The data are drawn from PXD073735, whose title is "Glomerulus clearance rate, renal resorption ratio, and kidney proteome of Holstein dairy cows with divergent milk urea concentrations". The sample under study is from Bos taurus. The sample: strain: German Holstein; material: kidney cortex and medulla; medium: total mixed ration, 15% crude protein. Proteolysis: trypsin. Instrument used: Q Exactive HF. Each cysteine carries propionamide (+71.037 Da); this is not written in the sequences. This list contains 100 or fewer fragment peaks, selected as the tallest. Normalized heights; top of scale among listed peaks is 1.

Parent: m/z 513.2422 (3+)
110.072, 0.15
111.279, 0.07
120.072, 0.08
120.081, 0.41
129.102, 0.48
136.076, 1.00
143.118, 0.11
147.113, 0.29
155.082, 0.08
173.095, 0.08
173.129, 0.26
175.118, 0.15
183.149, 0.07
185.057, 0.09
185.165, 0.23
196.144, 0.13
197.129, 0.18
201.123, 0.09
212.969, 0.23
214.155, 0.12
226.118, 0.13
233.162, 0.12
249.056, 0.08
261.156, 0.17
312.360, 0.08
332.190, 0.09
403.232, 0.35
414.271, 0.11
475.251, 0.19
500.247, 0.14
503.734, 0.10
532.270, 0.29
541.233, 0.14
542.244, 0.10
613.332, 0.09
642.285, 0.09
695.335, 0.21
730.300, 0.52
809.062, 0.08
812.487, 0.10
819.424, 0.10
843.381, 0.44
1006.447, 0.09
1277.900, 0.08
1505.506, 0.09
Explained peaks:
147.11	y(1) +K
261.16	y(2) +N
332.19	y(3) +A
403.23	y(4) +A
532.27	y(5) +E
695.34	y(6) +Y
730.30	b(6)
843.38	b(7) +L
1006.45	b(8) +Y
503.73	b(8)(2+)
129.10	y(1)-H2O
500.25	internal DVRE
136.08	imm. Y
Call: DDVREDLYEAANK 99%
Mods: none; Calculated mass: 1536.7056 Da; Bonds covered: 7 of 12; Protein: Prostaglandin E synthase 2 (PTGES2, Q66LN0); Organism: Bos taurus